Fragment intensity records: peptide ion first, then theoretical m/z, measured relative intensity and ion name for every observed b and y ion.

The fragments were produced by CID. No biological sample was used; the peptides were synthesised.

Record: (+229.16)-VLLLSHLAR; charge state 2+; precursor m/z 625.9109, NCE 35
175.119 = 2 = y1
246.156 = 4 = y2
248.653 = 12 = y4^2
329.239 = 50 = b1
359.240 = 10 = y3
442.323 = 34 = b2
446.795 = 52 = b6^2
461.795 = 1 = y8^2
496.299 = 7 = y4
503.337 = 41 = b7^2
538.855 = 44 = b8^2
555.407 = 36 = b3
583.331 = 41 = y5
668.491 = 28 = b4
696.415 = 36 = y6
755.523 = 25 = b5
809.499 = 41 = y7
892.582 = 16 = b6
922.583 = 100 = y8
1005.666 = 12 = b7
1076.703 = 29 = b8

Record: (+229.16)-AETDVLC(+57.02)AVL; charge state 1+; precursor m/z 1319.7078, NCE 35
430.250 = 2 = b2
531.298 = 2 = b3
646.325 = 30 = b4
745.393 = 20 = b5
858.477 = 27 = b6
1018.508 = 25 = b7
1019.508 = 1 = y9
1089.545 = 52 = b8
1188.613 = 100 = b9

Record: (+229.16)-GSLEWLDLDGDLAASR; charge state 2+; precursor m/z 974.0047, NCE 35
287.192 = 1 = b1
374.224 = 5 = b2
404.225 = 2 = y4
459.238 = 5 = y9^2
487.308 = 9 = b3
516.751 = 1 = y10^2
517.309 = 57 = y5
573.293 = 1 = y11^2
616.350 = 32 = b4
632.336 = 2 = y6
689.358 = 93 = y7
730.854 = 2 = y13^2
787.396 = 5 = y14^2
802.430 = 23 = b5
804.385 = 23 = y8
830.912 = 5 = y15^2
915.514 = 23 = b6
917.469 = 84 = y9
1030.541 = 100 = b7
1032.496 = 14 = y10
1143.625 = 17 = b8
1145.580 = 10 = y11
1258.652 = 78 = b9
1315.673 = 3 = b10
1331.659 = 13 = y12
1430.700 = 22 = b11
1460.702 = 4 = y13
1543.784 = 2 = b12
1573.786 = 3 = y14
1614.821 = 2 = b13
1660.818 = 1 = y15
1685.858 = 2 = b14
1772.890 = 3 = b15

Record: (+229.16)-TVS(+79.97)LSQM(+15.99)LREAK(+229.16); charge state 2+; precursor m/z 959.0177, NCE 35
331.218 = 7 = b1
376.276 = 84 = y1
430.286 = 11 = b2
447.313 = 17 = y2
560.821 = 5 = y7^2
576.355 = 12 = y3
597.285 = 2 = b3
604.337 = 3 = y8^2
660.879 = 8 = y9^2
671.344 = 4 = b9^2
710.369 = 5 = b4
732.457 = 12 = y4
735.865 = 6 = b10^2
744.378 = 5 = y10^2
771.383 = 100 = b11^2
793.912 = 3 = y11^2
797.401 = 9 = b5
845.541 = 26 = y5
925.459 = 18 = b6
992.576 = 5 = y6
1072.495 = 3 = b7
1120.635 = 10 = y7
1185.579 = 2 = b8
1207.667 = 12 = y8
1320.751 = 15 = y9
1341.680 = 2 = b9
1470.723 = 5 = b10
1487.749 = 2 = y10
1541.760 = 6 = b11

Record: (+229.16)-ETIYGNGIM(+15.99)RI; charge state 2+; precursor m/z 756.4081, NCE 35
288.203 = 5 = y2
359.213 = 55 = b1
360.197 = 5 = y6^2
435.238 = 5 = y3
460.260 = 41 = b2
526.781 = 5 = y9^2
548.323 = 27 = y4
573.345 = 64 = b3
605.344 = 18 = y5
690.861 = 100 = b10^2
719.387 = 23 = y6
736.408 = 55 = b4
776.408 = 23 = y7
793.429 = 14 = b5
907.472 = 23 = b6
939.472 = 45 = y8
964.494 = 18 = b7
1052.556 = 23 = y9
1077.578 = 45 = b8
1153.603 = 45 = y10
1224.613 = 9 = b9

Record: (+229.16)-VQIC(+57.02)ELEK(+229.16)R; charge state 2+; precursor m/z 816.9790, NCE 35
329.239 = 16 = b1
457.297 = 32 = b2
532.377 = 100 = y2
570.381 = 14 = b3
588.834 = 2 = y7^2
652.863 = 9 = y8^2
661.419 = 7 = y3
729.923 = 21 = b8^2
730.412 = 23 = b4
774.503 = 30 = y4
859.455 = 26 = b5
903.546 = 9 = y5
972.539 = 15 = b6
1063.577 = 23 = y6
1101.581 = 83 = b7
1176.661 = 17 = y7
1304.719 = 43 = y8
1458.839 = 23 = b8

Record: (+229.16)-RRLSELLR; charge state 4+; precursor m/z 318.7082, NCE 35
175.119 = 32 = y1
181.462 = 16 = b2^3
193.639 = 2 = b1^2
201.147 = 2 = y3^2
219.157 = 6 = b3^3
248.168 = 18 = b4^3
271.690 = 14 = b2^2
288.203 = 100 = y2
291.182 = 100 = b5^3
309.184 = 6 = y5^2
328.232 = 2 = b3^2
328.877 = 16 = b6^3
366.571 = 20 = b7^3
371.748 = 6 = b4^2
386.271 = 6 = b1
401.287 = 48 = y3
436.269 = 22 = b5^2
492.811 = 22 = b6^2
530.330 = 6 = y4
549.353 = 4 = b7^2
617.362 = 4 = y5

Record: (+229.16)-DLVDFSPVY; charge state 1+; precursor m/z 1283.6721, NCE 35
458.281 = 8 = b2
557.350 = 14 = b3
672.377 = 76 = b4
819.445 = 42 = b5
906.477 = 100 = b6
939.482 = 2 = y8
1003.530 = 5 = b7
1102.598 = 48 = b8

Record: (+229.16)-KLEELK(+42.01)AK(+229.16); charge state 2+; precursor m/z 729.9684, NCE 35
376.276 = 100 = y1
430.276 = 38 = y5^2
447.313 = 40 = y2
471.349 = 22 = b2
494.797 = 1 = y6^2
542.334 = 4 = b7^2
551.339 = 4 = y7^2
600.392 = 79 = b3
617.418 = 15 = y3
842.518 = 13 = b5
859.545 = 84 = y5
988.588 = 27 = y6
1012.624 = 33 = b6
1083.661 = 52 = b7
1101.672 = 9 = y7

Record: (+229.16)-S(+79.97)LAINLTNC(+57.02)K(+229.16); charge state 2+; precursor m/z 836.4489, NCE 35
376.276 = 33 = y1
397.169 = 14 = b1
432.744 = 2 = y5^2
489.766 = 13 = y6^2
510.253 = 4 = b2
536.306 = 25 = y2
581.290 = 26 = b3
581.826 = 8 = y8^2
638.368 = 4 = y9^2
650.349 = 24 = y3
694.374 = 55 = b4
751.397 = 49 = y4
808.417 = 44 = b5
864.481 = 34 = y5
921.501 = 17 = b6
978.524 = 100 = y6
1091.608 = 40 = y7
1136.591 = 6 = b8
1162.645 = 28 = y8
1275.729 = 37 = y9
1296.622 = 6 = b9

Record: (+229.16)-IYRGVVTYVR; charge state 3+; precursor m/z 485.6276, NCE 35
175.119 = 27 = y1
219.129 = 2 = y3^2
274.187 = 5 = y2
331.713 = 31 = b3^2
343.254 = 14 = b1
360.224 = 10 = b4^2
368.721 = 12 = y6^2
397.232 = 2 = y7^2
409.758 = 9 = b5^2
437.251 = 27 = y3
459.292 = 9 = b6^2
475.283 = 6 = y8^2
506.318 = 15 = b2
509.816 = 44 = b7^2
538.298 = 48 = y4
556.814 = 12 = y9^2
591.348 = 77 = b8^2
637.367 = 36 = y5
640.882 = 100 = b9^2
662.419 = 2 = b3
719.440 = 2 = b4
736.435 = 5 = y6
793.457 = 27 = y7
1018.625 = 4 = b7
1181.688 = 5 = b8

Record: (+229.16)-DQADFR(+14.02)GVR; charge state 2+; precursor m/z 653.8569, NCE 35
274.187 = 2 = y2
324.701 = 15 = y5^2
331.209 = 10 = y3
345.197 = 44 = b1
382.214 = 2 = y6^2
417.733 = 1 = y7^2
473.256 = 64 = b2
481.762 = 100 = y8^2
488.756 = 2 = b6^2
501.326 = 3 = y4
517.267 = 1 = b7^2
544.293 = 14 = b3
566.801 = 20 = b8^2
648.394 = 23 = y5
659.320 = 51 = b4
763.421 = 3 = y6
806.388 = 5 = b5
834.458 = 1 = y7
962.517 = 22 = y8
976.505 = 3 = b6
1033.526 = 1 = b7
1132.595 = 12 = b8

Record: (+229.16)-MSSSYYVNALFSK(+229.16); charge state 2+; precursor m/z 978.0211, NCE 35
361.211 = 24 = b1
376.276 = 91 = y1
448.243 = 11 = b2
463.308 = 60 = y2
535.275 = 17 = b3
585.840 = 3 = y8^2
610.376 = 73 = y3
622.307 = 44 = b4
667.371 = 2 = y9^2
723.460 = 64 = y4
754.403 = 2 = y11^2
785.370 = 56 = b5
794.497 = 51 = y5
797.919 = 4 = y12^2
908.540 = 100 = y6
948.433 = 99 = b6
1007.609 = 58 = y7
1047.502 = 70 = b7
1161.545 = 51 = b8
1170.672 = 83 = y8
1232.582 = 61 = b9
1333.735 = 31 = y9
1345.666 = 46 = b10
1420.767 = 23 = y10
1492.734 = 33 = b11
1507.799 = 19 = y11
1579.766 = 20 = b12
1594.831 = 25 = y12

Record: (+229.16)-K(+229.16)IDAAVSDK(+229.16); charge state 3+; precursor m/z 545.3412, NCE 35
294.218 = 5 = b1^2
350.760 = 2 = b2^2
376.276 = 25 = y1
408.273 = 100 = b3^2
443.792 = 10 = b4^2
479.310 = 38 = b5^2
491.303 = 7 = y2
524.298 = 16 = y8^2
528.845 = 26 = b6^2
572.361 = 9 = b7^2
578.335 = 18 = y3
629.874 = 27 = b8^2
677.403 = 6 = y4
700.512 = 1 = b2
748.440 = 4 = y5
815.539 = 1 = b3
819.477 = 26 = y6
934.504 = 3 = y7